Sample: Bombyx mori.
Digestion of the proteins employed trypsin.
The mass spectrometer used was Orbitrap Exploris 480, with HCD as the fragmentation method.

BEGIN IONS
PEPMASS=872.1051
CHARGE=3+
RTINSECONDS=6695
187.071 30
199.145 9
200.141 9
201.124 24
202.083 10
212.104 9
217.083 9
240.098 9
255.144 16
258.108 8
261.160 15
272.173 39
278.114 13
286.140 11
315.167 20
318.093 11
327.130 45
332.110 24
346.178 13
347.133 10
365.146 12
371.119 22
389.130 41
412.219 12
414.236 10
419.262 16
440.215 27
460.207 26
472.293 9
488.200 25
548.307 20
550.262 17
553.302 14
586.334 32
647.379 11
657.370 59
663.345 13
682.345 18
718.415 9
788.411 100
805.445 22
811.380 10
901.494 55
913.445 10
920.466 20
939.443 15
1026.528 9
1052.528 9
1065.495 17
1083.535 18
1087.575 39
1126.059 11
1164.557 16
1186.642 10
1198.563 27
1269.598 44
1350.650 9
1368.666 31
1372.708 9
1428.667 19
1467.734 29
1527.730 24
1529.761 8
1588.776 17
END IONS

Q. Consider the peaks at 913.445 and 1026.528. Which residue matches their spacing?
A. That is a gap of 113.083, so it matches leucine or isoleucine (L/I) (residue mass 113.084).

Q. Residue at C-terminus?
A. R = arginine.

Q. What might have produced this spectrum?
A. LSYPSDLHITDGEVWLMANSLPR
Certainty: 0.99
Could also be: none in contention

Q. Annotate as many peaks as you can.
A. y7 at 788.411 | y6 at 657.370 | y8 at 901.494 | y9 at 1087.575 | y2 at 272.173 | y5 at 586.334 | b14 at 1527.730 | b2 at 201.124 | int(NSL) at 315.167 | b13 at 1428.667 | y14 at 1588.776 | int(PSDLH) at 550.262 | y2-17 at 255.144 | int(PSDLHI) at 663.345 | b3-18 at 346.178 | int(NSLP) at 412.219 | int(GEV) at 286.140 | y20(2+) at 1126.059 | b8 at 913.445 | y10 at 1186.642 | b9 at 1026.528 | y12 at 1372.708 | y4 at 472.293

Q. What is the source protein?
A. Yellow-fa (693000, Q2HZG5), residues 405 to 427; the same sequence is also encoded elsewhere (other genes: 1).

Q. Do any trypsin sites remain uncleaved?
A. No missed cleavages.

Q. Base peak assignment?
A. The peak at m/z 788.411 is y7: the last 7 residues (MANSLPR), charge 1+.

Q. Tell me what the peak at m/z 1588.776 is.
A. The identity of the m/z 1588.776 peak is y14: the last 14 residues (TDGEVWLMANSLPR), charge 1+.